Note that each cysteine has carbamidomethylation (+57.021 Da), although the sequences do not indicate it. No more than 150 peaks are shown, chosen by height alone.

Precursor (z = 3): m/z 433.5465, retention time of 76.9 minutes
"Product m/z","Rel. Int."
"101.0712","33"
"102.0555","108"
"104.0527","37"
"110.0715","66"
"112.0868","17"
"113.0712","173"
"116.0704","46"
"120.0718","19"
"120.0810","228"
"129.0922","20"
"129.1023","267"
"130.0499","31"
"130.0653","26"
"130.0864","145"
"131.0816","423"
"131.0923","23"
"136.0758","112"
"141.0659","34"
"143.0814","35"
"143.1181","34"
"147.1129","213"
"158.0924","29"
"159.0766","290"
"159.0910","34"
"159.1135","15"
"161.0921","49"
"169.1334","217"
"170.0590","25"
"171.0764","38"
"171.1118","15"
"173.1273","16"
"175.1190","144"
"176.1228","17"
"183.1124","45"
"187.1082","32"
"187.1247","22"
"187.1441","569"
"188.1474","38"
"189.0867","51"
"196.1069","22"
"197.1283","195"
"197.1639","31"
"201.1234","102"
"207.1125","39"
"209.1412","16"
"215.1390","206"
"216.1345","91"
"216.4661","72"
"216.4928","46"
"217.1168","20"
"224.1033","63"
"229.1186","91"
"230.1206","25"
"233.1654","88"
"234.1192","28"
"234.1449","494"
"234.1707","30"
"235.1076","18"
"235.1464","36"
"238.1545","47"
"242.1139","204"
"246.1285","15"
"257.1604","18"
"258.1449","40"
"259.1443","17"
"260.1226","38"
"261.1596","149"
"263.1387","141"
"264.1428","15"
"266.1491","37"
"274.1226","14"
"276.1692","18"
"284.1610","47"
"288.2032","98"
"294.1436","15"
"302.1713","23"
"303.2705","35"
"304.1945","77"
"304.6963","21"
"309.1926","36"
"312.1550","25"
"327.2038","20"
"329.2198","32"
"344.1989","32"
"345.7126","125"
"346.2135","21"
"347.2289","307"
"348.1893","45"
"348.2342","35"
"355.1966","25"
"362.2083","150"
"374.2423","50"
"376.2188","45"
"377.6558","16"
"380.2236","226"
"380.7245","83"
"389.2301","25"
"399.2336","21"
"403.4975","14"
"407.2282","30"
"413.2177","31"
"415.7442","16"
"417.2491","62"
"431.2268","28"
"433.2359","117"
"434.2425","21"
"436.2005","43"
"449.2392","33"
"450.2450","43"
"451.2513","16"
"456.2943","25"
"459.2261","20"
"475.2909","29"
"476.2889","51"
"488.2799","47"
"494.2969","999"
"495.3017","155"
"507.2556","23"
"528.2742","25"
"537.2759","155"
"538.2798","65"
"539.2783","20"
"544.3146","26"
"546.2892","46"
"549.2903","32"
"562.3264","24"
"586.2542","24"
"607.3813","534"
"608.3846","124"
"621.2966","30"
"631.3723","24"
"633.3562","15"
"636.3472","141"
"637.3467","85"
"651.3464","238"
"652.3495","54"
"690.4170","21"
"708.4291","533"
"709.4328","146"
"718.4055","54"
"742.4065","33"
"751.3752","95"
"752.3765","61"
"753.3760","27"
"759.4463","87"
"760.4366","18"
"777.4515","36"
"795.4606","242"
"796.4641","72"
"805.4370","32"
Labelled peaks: 147.1129 is y1 +K | 376.2188 is y3 +TQ | 507.2556 is y4 +M | 621.2966 is y5 +N | 276.1692 is b2 +KF | 436.2005 is b3 +C | 549.2903 is b4 +L | 129.1023 is y1-H2O | 130.0864 is y1-NH3 | 257.1604 is y2-H2O | 258.1449 is y2-NH3 | 259.1443 is b2-NH3 | 101.0712 is immonium Q | 102.0555 is immonium E | 104.0527 is immonium M | 120.0810 is immonium F
Best hit: KFCLENMTQK
ID confidence: 90%
Could also be: nothing close
Modified residues: only the fixed ones | Formula: C55H91N15O17S2 | Mass error: +1.4 ppm | Bond coverage: 7 of 9 | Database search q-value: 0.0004 | Protein: Dystonin (DST, Q03001) | Protein's organism: Homo sapiens | Measured neutral mass: 1297.618 Da | Stretches of unproven order: K1-F2, T8-Q9
Probable co-eluting peptide: ASTIFLSK (2+), giving 159.0766 is b2 | 234.1449 is y2 | 260.1226 is b3 | 347.2289 is y3 | 494.2969 is y4 | 607.3813 is y5 | 633.3562 is b6 | 708.4291 is y6 | 795.4606 is y7

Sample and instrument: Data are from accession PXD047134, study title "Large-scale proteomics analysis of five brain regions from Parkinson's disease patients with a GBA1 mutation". Derived from Homo sapiens. The sample: material: brain tissue; clinical group: idiopathic Parkinson's disease. Enzyme: trypsin. Fragment spectra were generated by HCD and measured on Q Exactive HF.